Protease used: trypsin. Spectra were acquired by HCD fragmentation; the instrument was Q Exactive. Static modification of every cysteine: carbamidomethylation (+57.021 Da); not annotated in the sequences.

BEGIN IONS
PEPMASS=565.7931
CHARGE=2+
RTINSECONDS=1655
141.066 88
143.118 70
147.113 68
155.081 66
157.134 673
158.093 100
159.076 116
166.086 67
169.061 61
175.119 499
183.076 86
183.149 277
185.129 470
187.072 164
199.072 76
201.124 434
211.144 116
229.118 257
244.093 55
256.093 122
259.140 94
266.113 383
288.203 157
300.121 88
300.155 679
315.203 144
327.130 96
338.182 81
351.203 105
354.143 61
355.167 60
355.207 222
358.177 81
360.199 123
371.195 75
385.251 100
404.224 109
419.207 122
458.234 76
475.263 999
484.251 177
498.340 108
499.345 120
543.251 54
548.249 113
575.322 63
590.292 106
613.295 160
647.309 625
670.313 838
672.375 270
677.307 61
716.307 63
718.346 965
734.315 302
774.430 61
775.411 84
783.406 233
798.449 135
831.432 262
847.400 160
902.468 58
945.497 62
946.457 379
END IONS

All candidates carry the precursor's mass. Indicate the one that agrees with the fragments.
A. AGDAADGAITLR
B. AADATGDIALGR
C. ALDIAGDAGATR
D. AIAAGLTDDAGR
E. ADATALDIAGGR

C fits best. b and y ions matched: 3 for A, 2 for B, 10 for C, 3 for D and 4 for E.

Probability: 99%
Fragment matches: 157.134 [a2] | 158.093 [y1-NH3] | 159.076 [internal DA-CO] | 175.119 [y1] | 185.129 [b2] | 187.072 [internal DA] | 201.124 [internal LD-CO] | 229.118 [internal LD] | 244.093 [internal AGD] | 259.140 [y2-NH3] | 300.155 [b3] | 404.224 [y4] | 458.234 [y5-NH3] | 475.263 [y5] | 590.292 [y6] | 647.309 [y7] | 718.346 [y8] | 831.432 [y9] | 946.457 [y10]